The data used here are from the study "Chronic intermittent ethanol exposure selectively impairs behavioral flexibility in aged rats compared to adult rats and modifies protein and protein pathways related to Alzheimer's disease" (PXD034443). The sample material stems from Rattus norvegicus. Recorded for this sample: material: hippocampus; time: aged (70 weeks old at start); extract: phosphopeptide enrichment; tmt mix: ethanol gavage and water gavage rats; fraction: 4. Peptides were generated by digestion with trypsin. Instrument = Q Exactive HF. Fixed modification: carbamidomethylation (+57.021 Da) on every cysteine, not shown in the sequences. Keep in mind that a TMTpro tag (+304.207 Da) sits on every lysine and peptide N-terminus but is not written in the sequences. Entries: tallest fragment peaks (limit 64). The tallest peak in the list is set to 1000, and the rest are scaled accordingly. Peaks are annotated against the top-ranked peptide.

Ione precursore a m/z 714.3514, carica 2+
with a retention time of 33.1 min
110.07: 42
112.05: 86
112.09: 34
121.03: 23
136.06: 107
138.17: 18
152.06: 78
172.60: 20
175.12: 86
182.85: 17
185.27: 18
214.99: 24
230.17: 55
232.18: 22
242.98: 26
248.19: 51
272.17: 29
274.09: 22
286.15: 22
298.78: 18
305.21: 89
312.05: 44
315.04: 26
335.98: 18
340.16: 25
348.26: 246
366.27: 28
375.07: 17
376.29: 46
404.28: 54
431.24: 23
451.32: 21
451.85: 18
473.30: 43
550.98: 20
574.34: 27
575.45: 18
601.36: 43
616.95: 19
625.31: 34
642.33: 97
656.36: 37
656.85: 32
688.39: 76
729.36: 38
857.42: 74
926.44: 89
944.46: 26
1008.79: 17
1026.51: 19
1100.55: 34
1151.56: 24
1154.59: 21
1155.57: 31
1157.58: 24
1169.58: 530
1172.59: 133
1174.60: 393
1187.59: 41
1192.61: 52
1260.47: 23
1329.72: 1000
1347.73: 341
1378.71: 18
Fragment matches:
175.12  y(1)
431.24  y(3)
642.33  y(6)
729.36  y(7)
857.42  y(9)
404.28  b(1)
286.15  y(2)-NH3
625.31  y(6)-NH3
926.44  y(10)-H3PO4
473.30  b(2)-H3PO4
601.36  b(4)-H3PO4
688.39  b(5)-H3PO4
376.29  a(1)
112.09  immonium R-NH3
305.21  intact tag
Interpretation: VS(+79.97)GASPGGQQR - high, 99%
Mass error: -0.6 ppm; Backbone bonds with an ion: 6 of 10; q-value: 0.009; Observed mass: 1426.688 Da